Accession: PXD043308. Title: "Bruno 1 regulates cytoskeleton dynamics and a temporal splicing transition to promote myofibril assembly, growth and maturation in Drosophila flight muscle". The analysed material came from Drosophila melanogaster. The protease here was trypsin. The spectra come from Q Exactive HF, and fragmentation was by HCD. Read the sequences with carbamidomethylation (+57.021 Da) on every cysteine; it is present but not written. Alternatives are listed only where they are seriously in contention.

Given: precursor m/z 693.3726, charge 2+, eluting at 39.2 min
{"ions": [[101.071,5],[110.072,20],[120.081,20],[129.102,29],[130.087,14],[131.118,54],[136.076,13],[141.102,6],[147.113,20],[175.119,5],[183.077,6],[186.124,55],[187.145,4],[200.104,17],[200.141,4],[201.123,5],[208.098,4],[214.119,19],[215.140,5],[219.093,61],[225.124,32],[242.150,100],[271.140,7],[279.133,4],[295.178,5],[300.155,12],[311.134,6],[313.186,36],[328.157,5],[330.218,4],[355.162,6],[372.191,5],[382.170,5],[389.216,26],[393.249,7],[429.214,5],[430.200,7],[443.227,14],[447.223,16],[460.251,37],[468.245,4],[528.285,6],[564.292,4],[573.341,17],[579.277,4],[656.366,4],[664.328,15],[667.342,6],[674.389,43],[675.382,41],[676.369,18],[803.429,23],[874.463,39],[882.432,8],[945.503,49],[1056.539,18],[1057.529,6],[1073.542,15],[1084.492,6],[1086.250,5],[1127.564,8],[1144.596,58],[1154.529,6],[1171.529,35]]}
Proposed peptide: LQAQAAETIANQK (high)
Formula: C58H100N18O21; Calculated mass: 1384.7310 Da; Share of listed intensity explained: 56%; Cleavages seen: 10 of 12; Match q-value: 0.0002; Species: Drosophila melanogaster; Residues the ladder does not order: L1-Q2, N11-Q12
Peak assignments: 147.113 = y1, 389.216 = y3, 460.251 = y4, 573.341 = y5, 674.389 = y6, 803.429 = y7, 874.463 = y8, 945.503 = y9, 1073.542 = y10, 1144.596 = y11, 242.150 = b2, 313.186 = b3, 129.102 = y1-H2O, 130.087 = y1-NH3, 372.191 = y3-NH3, 443.227 = y4-NH3, 656.366 = y6-H2O, 1056.539 = y10-NH3, 528.285 = y10-H2O^2+, 1127.564 = y11-NH3, 564.292 = y11-NH3^2+, 225.124 = b2-NH3, 295.178 = b3-H2O, 187.145 = int TI-CO, 200.104 = int QA, 215.140 = int TI, 271.140 = int AQA, 101.071 = imm Q